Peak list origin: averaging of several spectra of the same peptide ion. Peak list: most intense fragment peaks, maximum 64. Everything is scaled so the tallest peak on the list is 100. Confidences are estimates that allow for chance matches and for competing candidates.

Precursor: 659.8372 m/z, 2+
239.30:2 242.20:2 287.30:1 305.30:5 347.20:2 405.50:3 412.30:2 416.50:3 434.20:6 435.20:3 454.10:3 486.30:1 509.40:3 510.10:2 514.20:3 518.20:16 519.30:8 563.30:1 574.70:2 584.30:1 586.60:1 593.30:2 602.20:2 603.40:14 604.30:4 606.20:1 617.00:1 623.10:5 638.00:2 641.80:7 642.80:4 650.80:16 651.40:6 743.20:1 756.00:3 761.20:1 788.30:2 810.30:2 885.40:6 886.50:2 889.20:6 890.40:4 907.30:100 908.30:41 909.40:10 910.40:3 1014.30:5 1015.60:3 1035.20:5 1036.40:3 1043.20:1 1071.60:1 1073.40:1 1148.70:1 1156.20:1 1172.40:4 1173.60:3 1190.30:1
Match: IGIKPC[Carbamidomethyl]SEEGTK
Reliability: confident, 99%
Alternatives: -
Molecular formula: C55H95N15O20S; Backbone bonds with an ion: 8 of 11; From protein: Isocitrate dehydrogenase [NADP] (icd, P08200)
Marked peaks:
239.30 2 ?
242.20 2 ?
287.30 1 ?
305.30 5 y3
347.20 2 ?
405.50 3 y7++
412.30 2 ?
416.50 3 ?
434.20 6 y4
435.20 3 ?
454.10 3 y8++
486.30 1 ?
509.40 3 ?
510.10 2 ?
514.20 3 ?
518.20 16 y9++
519.30 8 ?
563.30 1 ?
574.70 2 y10++
584.30 1 ?
586.60 1 ?
593.30 2 ?
602.20 2 ?
603.40 14 y11++
604.30 4 ?
606.20 1 ?
617.00 1 ?
623.10 5 ?
638.00 2 ?
641.80 7 ?
642.80 4 ?
650.80 16 prec-H2O++
651.40 6 ?
743.20 1 ?
756.00 3 ?
761.20 1 ?
788.30 2 ?
810.30 2 ?
885.40 6 b8
886.50 2 b8 iso1
889.20 6 y8-H2O
890.40 4 ?
907.30 100 y8
908.30 41 y8 iso1
909.40 10 ?
910.40 3 ?
1014.30 5 b9
1015.60 3 ?
1035.20 5 y9
1036.40 3 ?
1043.20 1 ?
1071.60 1 ?
1073.40 1 ?
1148.70 1 ?
1156.20 1 ?
1172.40 4 b11
1173.60 3 b11 iso1
1190.30 1 ?

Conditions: The biological material was derived from Escherichia coli. Dissociation method: CID. The fragment scans are low resolution (about ±0.5 m/z).